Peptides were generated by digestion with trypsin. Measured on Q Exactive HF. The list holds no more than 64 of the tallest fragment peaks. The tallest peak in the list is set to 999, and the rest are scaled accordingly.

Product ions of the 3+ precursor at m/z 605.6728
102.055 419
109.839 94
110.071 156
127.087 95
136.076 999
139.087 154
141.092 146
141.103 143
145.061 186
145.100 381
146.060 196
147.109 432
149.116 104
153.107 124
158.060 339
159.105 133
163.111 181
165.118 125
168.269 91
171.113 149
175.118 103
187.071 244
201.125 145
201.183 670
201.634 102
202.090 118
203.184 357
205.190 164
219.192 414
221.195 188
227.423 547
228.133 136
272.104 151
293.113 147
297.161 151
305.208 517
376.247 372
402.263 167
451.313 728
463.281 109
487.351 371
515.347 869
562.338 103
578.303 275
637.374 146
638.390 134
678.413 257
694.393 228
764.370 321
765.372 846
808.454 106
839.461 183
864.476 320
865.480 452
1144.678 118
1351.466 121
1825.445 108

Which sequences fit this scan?
(+304.21)-PLYEGLGSGGEK(+304.21)
ID confidence: 99%

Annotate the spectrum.
451.313 -> y1 | 637.374 -> y3 | 694.393 -> y4 | 402.263 -> b1 | 515.347 -> b2 | 678.413 -> b3 | 864.476 -> b5 | 562.338 -> y2-H2O | 487.351 -> a2 | 228.133 -> int GLG | 102.055 -> E immonium | 136.076 -> Y immonium | 305.208 -> cleaved tag

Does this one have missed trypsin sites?
No missed cleavages.

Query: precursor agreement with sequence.
The error is -3.8 ppm, given a calculated m/z of 605.6751.

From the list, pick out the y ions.
y1, y3 and y4.